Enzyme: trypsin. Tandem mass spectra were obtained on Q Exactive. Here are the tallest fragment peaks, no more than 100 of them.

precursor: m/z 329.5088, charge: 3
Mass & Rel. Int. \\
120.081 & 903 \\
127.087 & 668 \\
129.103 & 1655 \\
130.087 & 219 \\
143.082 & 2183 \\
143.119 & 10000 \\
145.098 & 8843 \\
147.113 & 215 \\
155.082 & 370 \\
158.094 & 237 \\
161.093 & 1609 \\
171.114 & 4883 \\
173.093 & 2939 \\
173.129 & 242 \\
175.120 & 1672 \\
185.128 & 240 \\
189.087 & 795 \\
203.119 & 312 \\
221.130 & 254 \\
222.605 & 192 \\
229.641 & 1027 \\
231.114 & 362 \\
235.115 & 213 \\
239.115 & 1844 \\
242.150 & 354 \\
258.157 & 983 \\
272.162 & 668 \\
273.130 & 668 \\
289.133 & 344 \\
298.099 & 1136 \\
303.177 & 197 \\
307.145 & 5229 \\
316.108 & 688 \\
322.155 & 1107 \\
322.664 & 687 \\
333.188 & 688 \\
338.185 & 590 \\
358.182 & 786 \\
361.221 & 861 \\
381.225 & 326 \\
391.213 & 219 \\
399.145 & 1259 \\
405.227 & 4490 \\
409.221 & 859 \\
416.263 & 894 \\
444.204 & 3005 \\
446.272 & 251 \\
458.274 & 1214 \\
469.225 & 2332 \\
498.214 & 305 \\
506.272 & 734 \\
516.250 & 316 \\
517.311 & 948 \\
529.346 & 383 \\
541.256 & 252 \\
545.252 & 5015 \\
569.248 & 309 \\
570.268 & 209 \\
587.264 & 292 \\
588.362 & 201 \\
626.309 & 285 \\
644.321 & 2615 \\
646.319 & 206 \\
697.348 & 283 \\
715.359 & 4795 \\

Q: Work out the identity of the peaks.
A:
y1-18	129.103
y1-17	130.087
internal-AV-28	143.119
a2	145.098
y1	147.113
b2-18	155.082
internal-AV	171.114
b2	173.093
y3^2	222.605
internal-TH	239.115
internal-AVA	242.150
b3	272.162
y4^2	273.130
y2-18	289.133
internal-HC[Carbamidomethyl]	298.099
y2	307.145
y5^2	322.664
internal-VTH	338.185
y6^2	358.182
internal-THC[Carbamidomethyl]	399.145
internal-AVTH	409.221
y3	444.204
internal-VTHC[Carbamidomethyl]	498.214
y4	545.252
y5-18	626.309
y5	644.321
y6-18	697.348
y6	715.359

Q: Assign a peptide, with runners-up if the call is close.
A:
1. TAVAVTHC[Carbamidomethyl]K	99%